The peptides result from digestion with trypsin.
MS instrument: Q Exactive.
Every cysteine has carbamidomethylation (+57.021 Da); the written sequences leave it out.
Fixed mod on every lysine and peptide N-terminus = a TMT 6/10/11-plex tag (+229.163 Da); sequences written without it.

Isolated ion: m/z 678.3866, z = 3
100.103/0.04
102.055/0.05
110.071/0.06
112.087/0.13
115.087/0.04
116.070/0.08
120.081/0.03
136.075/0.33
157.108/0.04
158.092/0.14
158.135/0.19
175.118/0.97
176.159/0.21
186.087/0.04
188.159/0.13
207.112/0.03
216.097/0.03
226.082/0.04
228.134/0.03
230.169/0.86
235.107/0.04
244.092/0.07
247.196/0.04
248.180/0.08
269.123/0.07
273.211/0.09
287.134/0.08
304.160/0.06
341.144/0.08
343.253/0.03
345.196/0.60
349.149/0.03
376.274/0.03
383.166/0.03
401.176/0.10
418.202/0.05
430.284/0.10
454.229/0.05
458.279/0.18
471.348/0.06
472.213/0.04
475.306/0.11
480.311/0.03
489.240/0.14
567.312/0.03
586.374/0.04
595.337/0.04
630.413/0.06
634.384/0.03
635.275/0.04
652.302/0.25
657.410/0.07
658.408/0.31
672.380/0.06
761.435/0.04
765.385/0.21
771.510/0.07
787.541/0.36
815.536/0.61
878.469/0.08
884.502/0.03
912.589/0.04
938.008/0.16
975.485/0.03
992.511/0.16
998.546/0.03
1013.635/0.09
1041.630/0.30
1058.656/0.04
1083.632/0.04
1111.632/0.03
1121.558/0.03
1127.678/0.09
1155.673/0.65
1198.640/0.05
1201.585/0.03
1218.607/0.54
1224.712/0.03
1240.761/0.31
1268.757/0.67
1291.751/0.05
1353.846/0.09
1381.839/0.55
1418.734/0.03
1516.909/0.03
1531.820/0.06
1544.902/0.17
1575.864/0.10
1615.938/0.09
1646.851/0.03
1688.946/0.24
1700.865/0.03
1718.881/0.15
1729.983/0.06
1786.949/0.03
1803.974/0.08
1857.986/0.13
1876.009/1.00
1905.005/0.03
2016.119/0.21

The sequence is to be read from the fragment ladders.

The precursor sits at m/z 678.3866 with charge 3+, so the neutral mass is 2032.138 Da.

y series | from C-terminus | start H2O + H+ (19.018):
y1 175.118: +156.100 = R
y2 304.160: +129.042 = E
y3 418.202: +114.042 = N
y4 489.240: +71.038 = A
y5 652.302: +163.062 = Y
y6 765.385: +113.083 = L/I
y7 878.469: +113.084 = L/I
y8 992.511: +114.042 = N
y9 1121.558: +129.047 = E
y10 1218.607: +97.049 = P
y11 1575.864: +357.257 = K(+229.16)
y12 1688.946: +113.082 = L/I
From: last y ion; to: whole peptide (MH+); difference: 344.20 = D with the terminal +229.16

b series read N-terminus first; origin at a proton (1.007):
b1 345.196: +344.189 = D with the terminal +229.16
b2 458.279: +113.083 = L/I
b3 815.536: +357.257 = K(+229.16)
b4 912.589: +97.053 = P
b5 1041.630: +129.041 = E
b6 1155.673: +114.043 = N
b7 1268.757: +113.084 = L/I
b8 1381.839: +113.082 = L/I
b9 1544.902: +163.063 = Y
b10 1615.938: +71.036 = A
b11 1729.983: +114.045 = N
(MH+ - H2O) less the final b ion: 285.15 = perhaps E + R, or V + W (order unknown)

The matching peptide is DLKPENLLYANER; 2032.136 Da is its calculated mass. The steps do not tell L from I, so the letters chosen there are not shown by the ladders.

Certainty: 0.99
Fragment ions:
  102.055 E immonium
  112.087 R-NH3 immonium
  136.075 Y immonium
  157.108 y1-H2O
  158.092 y1-NH3
  175.118 y1
  186.087 internal AN
  207.112 internal YA-CO
  216.097 internal EN-CO
  226.082 internal EN-H2O
  228.134 internal NL
  230.169 whole tag
  235.107 internal YA
  244.092 internal EN
  287.134 y2-NH3
  304.160 y2
  341.144 internal PEN
  345.196 b1
  349.149 internal YAN
  401.176 y3-NH3
  418.202 y3
  430.284 a2
  454.229 internal PENL
  458.279 b2
  471.348 internal LK
  472.213 y4-NH3
  489.240 y4
  567.312 internal PENLL
  635.275 y5-NH3
  652.302 y5
  672.380 precursor-H2O³⁺
  765.385 y6
  787.541 a3
  815.536 b3
  878.469 y7
  912.589 b4
  975.485 y8-NH3
  992.511 y8
  1013.635 a5
  1041.630 b5
  1121.558 y9
  1127.678 a6
  1155.673 b6
  1201.585 y10-NH3
  1218.607 y10
  1240.761 a7
  1268.757 b7
  1353.846 a8
  1381.839 b8
  1516.909 a9
  1544.902 b9
  1575.864 y11
  1615.938 b10
  1688.946 y12
  1729.983 b11